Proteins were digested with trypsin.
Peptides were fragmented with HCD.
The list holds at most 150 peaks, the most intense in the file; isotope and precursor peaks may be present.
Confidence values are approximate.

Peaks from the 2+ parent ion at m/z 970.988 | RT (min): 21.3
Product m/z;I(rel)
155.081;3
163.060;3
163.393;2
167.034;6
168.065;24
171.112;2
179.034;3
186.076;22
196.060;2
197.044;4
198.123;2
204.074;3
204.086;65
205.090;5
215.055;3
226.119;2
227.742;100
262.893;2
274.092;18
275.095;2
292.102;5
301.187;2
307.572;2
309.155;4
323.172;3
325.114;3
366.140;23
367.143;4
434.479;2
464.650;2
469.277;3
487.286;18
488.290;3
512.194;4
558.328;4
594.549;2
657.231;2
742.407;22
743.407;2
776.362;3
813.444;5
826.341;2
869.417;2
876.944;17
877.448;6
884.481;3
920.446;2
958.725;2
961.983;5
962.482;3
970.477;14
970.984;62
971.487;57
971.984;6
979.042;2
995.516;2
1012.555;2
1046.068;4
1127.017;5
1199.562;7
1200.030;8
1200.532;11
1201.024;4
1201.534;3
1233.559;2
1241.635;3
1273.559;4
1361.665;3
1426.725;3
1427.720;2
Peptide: STPTQGQTQQAAPSAPGSVK
Assignment confidence: fairly confident, 90%
Mods: none
Backbone bonds with an ion: 8 of 19
Observed mass: 1939.961 Da
Fragment ions: internal APG (226.119), y5-H2O (469.277), y5 (487.286), y5 isotope (488.290), y6 (558.328), y8 (742.407), y8 isotope (743.407), y9 (813.444), y18^2 (876.944), y18^2 isotope (877.448), y10 (884.481), parent-H2O^2 (961.983), parent-H2O^2 isotope (962.482), parent^2 (970.984), parent^2 isotope (971.487), parent^2 2nd isotope (971.984), y11-NH3 (995.516), b12 (1199.562), y13 (1241.635), y15 (1426.725), y15 isotope (1427.720)